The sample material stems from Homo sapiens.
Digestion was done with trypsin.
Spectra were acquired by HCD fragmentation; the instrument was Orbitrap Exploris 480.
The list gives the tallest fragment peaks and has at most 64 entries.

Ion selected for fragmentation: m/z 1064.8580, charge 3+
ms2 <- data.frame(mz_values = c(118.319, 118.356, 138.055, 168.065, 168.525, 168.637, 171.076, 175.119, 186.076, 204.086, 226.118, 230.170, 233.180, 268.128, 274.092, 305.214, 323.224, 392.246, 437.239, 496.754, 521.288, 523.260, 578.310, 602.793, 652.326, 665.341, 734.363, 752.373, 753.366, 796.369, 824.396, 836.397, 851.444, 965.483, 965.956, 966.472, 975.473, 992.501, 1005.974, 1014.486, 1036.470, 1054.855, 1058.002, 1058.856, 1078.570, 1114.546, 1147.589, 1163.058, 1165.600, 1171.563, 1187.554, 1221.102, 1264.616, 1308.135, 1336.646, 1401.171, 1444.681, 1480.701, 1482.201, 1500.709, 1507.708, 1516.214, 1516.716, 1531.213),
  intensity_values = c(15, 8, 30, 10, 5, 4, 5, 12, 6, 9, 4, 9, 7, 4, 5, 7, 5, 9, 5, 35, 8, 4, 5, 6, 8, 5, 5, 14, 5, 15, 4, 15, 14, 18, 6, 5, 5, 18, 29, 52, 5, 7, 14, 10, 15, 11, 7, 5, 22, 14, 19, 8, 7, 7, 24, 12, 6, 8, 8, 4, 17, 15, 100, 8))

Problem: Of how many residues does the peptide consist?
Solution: It has 26 residues.

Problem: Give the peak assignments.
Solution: 175.119 y1, 305.214 tag ion, 392.246 b1, 437.239 int(PPLE), 496.754 y8++, 521.288 b2, 523.260 y4, 578.310 b3, 602.793 y10++, 652.326 y11++, 665.341 b4, 734.363 b5-H2O, 752.373 b5, 796.369 y13++, 836.397 y7, 851.444 b6, 965.483 b7, 965.956 y16++, 975.473 y8-NH3, 992.501 y8, 1005.974 y17-NH3++, 1014.486 y17++, 1058.002 y18++, 1058.856 precursor-H2O+++, 1078.570 b8, 1114.546 y19++, 1147.589 b9-H2O, 1163.058 y20-NH3++, 1165.600 b9, 1171.563 y20++, 1187.554 y10-NH3, 1221.102 y21++, 1264.616 y22++, 1308.135 y23++, 1336.646 y24++, 1401.171 y25++, 1500.709 b25-H2O++

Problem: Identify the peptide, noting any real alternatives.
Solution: (tmtpro)-SEGSSVNLSPPLEQC(cam)VPDRGQQYQGR
Probability correct: 0.99